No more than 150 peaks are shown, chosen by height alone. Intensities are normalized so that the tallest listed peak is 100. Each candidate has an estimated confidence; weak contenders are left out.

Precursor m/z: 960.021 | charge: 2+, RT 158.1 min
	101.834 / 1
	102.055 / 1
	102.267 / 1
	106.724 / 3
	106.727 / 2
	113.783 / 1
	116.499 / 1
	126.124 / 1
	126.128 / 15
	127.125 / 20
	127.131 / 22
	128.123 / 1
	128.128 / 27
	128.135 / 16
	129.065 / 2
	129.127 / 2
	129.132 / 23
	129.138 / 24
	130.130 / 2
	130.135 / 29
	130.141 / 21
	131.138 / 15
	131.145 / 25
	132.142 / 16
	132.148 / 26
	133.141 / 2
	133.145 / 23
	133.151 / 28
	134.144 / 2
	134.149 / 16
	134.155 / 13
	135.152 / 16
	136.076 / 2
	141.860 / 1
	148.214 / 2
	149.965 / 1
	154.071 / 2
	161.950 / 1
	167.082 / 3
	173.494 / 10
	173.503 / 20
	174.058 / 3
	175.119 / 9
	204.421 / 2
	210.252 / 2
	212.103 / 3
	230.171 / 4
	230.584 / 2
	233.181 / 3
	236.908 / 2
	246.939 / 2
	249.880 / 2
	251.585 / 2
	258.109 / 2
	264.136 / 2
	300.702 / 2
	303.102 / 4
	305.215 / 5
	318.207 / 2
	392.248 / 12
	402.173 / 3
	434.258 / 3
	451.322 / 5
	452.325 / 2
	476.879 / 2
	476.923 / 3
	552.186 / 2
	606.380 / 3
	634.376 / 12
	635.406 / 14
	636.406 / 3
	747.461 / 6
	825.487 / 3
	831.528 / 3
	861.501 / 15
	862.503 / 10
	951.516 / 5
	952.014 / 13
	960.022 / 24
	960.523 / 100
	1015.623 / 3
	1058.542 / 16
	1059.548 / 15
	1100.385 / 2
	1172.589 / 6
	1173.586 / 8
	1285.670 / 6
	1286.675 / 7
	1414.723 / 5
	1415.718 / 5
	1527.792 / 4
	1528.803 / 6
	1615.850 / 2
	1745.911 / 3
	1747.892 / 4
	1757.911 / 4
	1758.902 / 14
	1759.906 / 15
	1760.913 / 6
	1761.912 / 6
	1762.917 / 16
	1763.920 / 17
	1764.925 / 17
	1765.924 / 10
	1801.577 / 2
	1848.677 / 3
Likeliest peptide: [TMTpro]-SLELNPNNC[Carbamidomethyl]TALLR
Conf.: 0.90
Formula: C75[13C]7H140N22[15N]2O26S
Intensity explained: 61%
Cleavages seen: 6 of 13
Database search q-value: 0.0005
Species: Mus musculus
Residues whose order the peaks leave open: P6-L13
Peaks accounted for:
ion	m/z
imm(E)	102.055
reporter	126.124
reporter	126.128
reporter	127.125
reporter	127.131
reporter	128.123
reporter	128.128
reporter	128.135
reporter	129.127
reporter	129.132
reporter	129.138
reporter	130.130
reporter	130.135
reporter	130.141
reporter	131.138
reporter	131.145
reporter	132.142
reporter	132.148
reporter	133.141
reporter	133.145
reporter	133.151
reporter	134.144
reporter	134.149
reporter	134.155
reporter	135.152
y1	175.119
tag ion	305.215
b1	392.248
a3	606.380
b3	634.376
b4	747.461
b5	861.501
b5 iso1	862.503
parent-NH3++	951.516
parent++	960.022
y9	1058.542
y9 iso1	1059.548
y10	1172.589
y10 iso1	1173.586
y11	1285.670
y11 iso1	1286.675
y12	1414.723
y12 iso1	1415.718
y13	1527.792
y13 iso1	1528.803

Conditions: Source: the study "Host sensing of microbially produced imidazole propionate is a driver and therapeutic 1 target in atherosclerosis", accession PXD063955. Species: Mus musculus. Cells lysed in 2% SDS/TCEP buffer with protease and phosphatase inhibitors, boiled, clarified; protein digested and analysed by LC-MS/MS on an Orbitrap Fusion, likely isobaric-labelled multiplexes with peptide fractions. Digested with trypsin. Note that the data were acquired on Orbitrap Fusion with HCD fragmentation.